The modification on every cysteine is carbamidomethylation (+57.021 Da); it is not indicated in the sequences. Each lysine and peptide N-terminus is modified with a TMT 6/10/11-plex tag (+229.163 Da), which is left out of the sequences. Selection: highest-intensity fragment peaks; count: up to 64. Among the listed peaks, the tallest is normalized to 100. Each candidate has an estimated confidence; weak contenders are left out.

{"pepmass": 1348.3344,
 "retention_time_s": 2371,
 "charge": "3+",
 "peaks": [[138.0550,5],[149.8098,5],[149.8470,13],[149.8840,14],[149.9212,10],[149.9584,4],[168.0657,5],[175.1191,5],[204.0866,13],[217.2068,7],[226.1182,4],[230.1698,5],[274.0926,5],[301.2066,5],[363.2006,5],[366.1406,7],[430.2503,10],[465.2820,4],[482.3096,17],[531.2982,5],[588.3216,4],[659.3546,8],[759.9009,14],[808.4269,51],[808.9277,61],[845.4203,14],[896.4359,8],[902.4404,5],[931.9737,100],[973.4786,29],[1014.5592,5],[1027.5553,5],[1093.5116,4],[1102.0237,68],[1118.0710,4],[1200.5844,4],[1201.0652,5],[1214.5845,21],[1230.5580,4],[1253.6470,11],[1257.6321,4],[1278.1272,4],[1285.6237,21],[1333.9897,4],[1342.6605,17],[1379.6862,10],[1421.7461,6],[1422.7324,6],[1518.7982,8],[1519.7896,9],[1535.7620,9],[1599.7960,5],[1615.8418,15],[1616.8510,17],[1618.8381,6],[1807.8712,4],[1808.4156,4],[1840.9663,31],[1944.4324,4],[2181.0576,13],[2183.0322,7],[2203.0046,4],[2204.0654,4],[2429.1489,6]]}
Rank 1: no confident match
Measured neutral mass: 4041.981 Da

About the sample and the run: The specimen is from Rattus norvegicus. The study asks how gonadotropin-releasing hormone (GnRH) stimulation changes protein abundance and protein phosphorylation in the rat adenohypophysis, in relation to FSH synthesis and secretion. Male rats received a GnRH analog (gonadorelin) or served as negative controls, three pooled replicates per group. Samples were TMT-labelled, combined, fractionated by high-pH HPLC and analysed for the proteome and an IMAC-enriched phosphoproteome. Conditions of this sample: material: adenohypophysis; multiplexed conditions: negative control and GnRH (gonadorelin) treated. Digestion of the proteins employed trypsin. These are HCD spectra acquired on Q Exactive HF.